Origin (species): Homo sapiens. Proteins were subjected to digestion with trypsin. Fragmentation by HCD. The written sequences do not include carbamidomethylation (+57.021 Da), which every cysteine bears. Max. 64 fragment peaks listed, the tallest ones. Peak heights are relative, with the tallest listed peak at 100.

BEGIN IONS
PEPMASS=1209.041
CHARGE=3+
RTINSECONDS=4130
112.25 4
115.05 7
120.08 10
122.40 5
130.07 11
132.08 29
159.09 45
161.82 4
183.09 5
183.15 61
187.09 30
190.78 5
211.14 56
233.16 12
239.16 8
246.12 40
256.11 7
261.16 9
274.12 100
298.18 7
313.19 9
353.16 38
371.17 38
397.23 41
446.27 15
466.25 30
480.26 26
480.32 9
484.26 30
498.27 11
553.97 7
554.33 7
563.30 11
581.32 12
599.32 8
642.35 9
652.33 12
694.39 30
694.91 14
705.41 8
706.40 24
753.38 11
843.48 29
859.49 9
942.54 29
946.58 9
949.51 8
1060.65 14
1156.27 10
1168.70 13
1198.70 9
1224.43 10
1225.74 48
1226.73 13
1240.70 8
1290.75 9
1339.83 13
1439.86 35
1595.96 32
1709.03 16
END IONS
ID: SWPLWTTIFIFLGVAAILGVTIGLLVHFLAVEK
How sure: probable
Monoisotopic mass: 3624.0888 Da
Share of listed intensity explained: 71%
Source protein: Transmembrane protease serine 11B (TMPRSS11B, Q86T26)
Position in protein: 11-43
Taxon: Homo sapiens
Measured neutral mass: 3624.101 Da
Residues the ladder does not order: S1-W2, W5-L12, G13-I17, G19-V20, T21-I22, F28-L29, A30-K33
What each peak is:
F immonium 120.08
y2-NH3++ 130.07
W immonium 159.09
int(PL-CO) 183.15
int(PL) 211.14
int(IF-CO) 233.16
a2 246.12
b2-H2O 256.11
int(IF) 261.16
b2 274.12
b3-H2O 353.16
b3 371.17
int(WPL) 397.23
y4 446.27
b4-H2O 466.25
b4 484.26
int(PLWT) 498.27
int(PLWTT) 599.32
b5-H2O 652.33
y6 706.40
b6-H2O 753.38
y7 843.48
y8 942.54
y21++ 1060.65
y10 1168.70
y11 1225.74
y13 1439.86
y15 1595.96
y16 1709.03